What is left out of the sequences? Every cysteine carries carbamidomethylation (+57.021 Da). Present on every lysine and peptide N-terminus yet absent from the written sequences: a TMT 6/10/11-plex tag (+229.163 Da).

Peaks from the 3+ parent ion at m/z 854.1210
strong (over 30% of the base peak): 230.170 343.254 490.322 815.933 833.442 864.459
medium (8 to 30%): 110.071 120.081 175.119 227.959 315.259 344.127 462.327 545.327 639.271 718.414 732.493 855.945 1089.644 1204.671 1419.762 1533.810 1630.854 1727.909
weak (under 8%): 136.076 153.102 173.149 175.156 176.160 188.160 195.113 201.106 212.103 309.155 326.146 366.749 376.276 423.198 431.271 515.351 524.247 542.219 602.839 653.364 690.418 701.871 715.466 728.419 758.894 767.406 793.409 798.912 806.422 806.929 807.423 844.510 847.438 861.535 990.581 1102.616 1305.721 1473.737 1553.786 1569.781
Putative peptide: LFPMDPPNNTDVEESIKR (almost certain, 99%)
Modified residues: only the fixed ones | Mass error: +0.1 ppm | Matched intensity: 88% | Backbone bonds with an ion: 14 of 17 | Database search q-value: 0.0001 | Order taken from the database: P3-M4, S15-K17
Ion assignments: {"imm F": 120.081, "y1": 175.119, "int PP": 195.113, "int PN": 212.103, "cleaved tag": 230.170, "int PPN": 309.155, "a1": 315.259, "int PNN": 326.146, "b1": 343.254, "int PMD": 344.127, "y4^2": 366.749, "int PPNN": 423.198, "y5^2": 431.271, "a2": 462.327, "b2": 490.322, "y2-17": 515.351, "int PPNNT": 524.247, "int PNNTD": 542.219, "y7^2": 545.327, "y8^2": 602.839, "int PPNNTD": 639.271, "y9^2": 653.364, "a4": 690.418, "y10-17^2": 701.871, "y4-17": 715.466, "b4": 718.414, "y4": 732.493, "y11-17^2": 758.894, "y11^2": 767.406, "y12-18^2": 806.929, "y12-17^2": 807.423, "y12^2": 815.933, "b5": 833.442, "y5-17": 844.510, "y13-17^2": 855.945, "y5": 861.535, "y13^2": 864.459, "y6": 990.581, "y7": 1089.644, "y8": 1204.671, "y9": 1305.721, "y10": 1419.762, "y11": 1533.810, "y12": 1630.854, "y13": 1727.909}

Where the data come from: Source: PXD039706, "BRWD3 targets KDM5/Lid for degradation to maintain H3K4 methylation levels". The sample analysed here came from Drosophila melanogaster. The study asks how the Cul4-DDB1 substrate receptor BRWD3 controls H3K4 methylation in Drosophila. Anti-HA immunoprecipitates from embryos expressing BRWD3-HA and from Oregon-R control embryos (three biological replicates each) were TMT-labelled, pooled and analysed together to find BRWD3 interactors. Sample conditions: material: embryos; time: 18-24 h after egg laying; extract: anti-HA immunoprecipitation; mixed conditions: BRWD3-HA IP and Oregon-R control IP, 3 replicates each. The digest was prepared with trypsin. Acquisition details: instrument Orbitrap Fusion, fragmentation HCD.